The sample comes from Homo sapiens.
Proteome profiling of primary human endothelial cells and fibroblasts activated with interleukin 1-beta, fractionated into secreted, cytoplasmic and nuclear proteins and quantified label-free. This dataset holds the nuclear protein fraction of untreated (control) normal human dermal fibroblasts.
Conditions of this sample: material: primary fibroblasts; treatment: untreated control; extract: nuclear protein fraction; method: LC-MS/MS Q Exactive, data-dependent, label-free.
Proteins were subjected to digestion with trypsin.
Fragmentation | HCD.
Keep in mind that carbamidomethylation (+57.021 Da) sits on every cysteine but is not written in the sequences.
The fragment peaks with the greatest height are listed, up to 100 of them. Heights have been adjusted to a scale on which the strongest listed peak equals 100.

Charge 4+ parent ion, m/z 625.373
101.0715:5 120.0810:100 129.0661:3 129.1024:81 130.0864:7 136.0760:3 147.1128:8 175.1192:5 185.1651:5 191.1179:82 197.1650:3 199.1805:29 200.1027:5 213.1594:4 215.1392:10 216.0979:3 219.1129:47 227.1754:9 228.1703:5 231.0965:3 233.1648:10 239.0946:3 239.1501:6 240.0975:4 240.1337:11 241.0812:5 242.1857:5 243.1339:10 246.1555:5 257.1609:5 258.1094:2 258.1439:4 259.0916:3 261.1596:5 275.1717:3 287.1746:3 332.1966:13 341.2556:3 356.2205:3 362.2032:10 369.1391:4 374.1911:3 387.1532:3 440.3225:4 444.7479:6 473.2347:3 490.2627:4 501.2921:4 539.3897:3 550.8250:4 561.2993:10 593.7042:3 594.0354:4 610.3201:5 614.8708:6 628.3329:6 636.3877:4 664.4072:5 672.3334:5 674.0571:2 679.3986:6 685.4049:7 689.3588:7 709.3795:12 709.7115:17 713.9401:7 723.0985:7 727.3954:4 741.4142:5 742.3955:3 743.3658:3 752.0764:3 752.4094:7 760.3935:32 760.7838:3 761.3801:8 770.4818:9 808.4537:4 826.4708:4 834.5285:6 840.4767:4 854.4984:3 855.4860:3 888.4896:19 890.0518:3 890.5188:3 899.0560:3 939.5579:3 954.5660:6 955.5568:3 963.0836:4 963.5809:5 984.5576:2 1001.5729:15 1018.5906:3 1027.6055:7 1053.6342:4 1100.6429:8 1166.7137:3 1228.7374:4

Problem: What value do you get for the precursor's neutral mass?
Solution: It comes to 2497.463 Da, via (m/z − 1.00728) × 4.

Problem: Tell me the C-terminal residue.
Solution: Residue: lysine (K).

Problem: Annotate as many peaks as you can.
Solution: 147.11 y1; 275.17 y2; 362.20 y3; 490.26 y4; 561.30 y5; 689.36 y6; 760.39 y7; 888.49 y8; 444.75 y8++; 1001.57 y9; 501.29 y9++; 1100.64 y10; 550.83 y10++; 1228.74 y11; 614.87 y11++; 664.41 y12++; 713.94 y13++; 770.48 y14++; 834.53 y15++; 963.08 y17++; 1027.61 y18++; 685.40 y18+++; 723.10 y19+++; 219.11 b2; 332.20 b3; 129.10 y1-H2O; 130.09 y1-NH3; 257.16 y2-H2O; 258.14 y2-NH3; 473.23 y4-NH3; 672.33 y6-NH3; 743.37 y7-NH3; 890.05 y16-NH3++; 954.57 y17-NH3++; 1018.59 y18-H2O++; 191.12 a2; 185.17 int(IV-CO); 199.18 int(LI-CO); 200.10 int(AQ); 213.16 int(IV); 215.14 int(IE-CO); 216.10 int(QS); 227.18 int(LI); 228.17 int(VK); 231.10 int(EE-CO); 233.16 int(FL-CO); 240.10 int(EQ-H2O); 241.08 int(EE-H2O); 242.19 int(KI); 243.13 int(IE); 258.11 int(EQ); 259.09 int(EE); 261.16 int(FL); 341.26 int(KIV); 356.22 int(LIE); 369.14 int(EEQ-H2O); 387.15 int(EEQ); 440.32 int(KIVV); 101.07 immonium Q; 120.08 immonium F; 963.58 y17++ isotope

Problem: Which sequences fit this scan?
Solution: AFLIEEQKIVVKVLKAQAQSQK, probability 99%